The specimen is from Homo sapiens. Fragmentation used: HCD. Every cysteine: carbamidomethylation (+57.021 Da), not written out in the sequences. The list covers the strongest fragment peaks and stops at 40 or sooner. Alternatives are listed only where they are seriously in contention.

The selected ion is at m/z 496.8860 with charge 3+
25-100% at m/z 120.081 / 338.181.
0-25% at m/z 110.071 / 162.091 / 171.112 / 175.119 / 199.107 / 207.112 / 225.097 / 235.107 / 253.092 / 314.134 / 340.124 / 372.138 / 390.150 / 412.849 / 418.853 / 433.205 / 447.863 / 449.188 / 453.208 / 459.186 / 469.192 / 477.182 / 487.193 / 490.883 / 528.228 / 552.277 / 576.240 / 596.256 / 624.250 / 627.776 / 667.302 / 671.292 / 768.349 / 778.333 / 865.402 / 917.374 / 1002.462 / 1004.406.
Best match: FSHDHPTDVDYR - high
Chemical formula: C65H89N19O22 | Mass error: -4.6 ppm | Matched intensity: 90% | Backbone bonds with an ion: 10 of 11 | From protein: Pescadillo homolog (PES1, O00541) | Protein positions: 207-218 | Protein's organism: Homo sapiens | Neutral mass: 1487.636 Da
Peak labels:
m/z 175.119: y1
m/z 338.181: y2
m/z 453.208: y3
m/z 552.277: y4
m/z 667.302: y5
m/z 768.349: y6
m/z 865.402: y7
m/z 433.205: y7^2
m/z 1002.462: y8
m/z 627.776: y10^2
m/z 418.853: y10^3
m/z 671.292: y11^2
m/z 447.863: y11^3
m/z 235.107: b2
m/z 487.193: b4
m/z 624.250: b5
m/z 469.192: b8^2
m/z 576.240: b10^2
m/z 207.112: a2
m/z 596.256: a5
m/z 490.883: p-H2O^3
m/z 171.112: int. PT-CO
m/z 199.107: int. PT
m/z 225.097: int. SH
m/z 253.092: int. HD
m/z 314.134: int. PTD
m/z 340.124: int. SHD
m/z 390.150: int. HDH
m/z 477.182: int. SHDH
m/z 528.228: int. PTDVD
m/z 110.071: imm(H)
m/z 120.081: imm(F)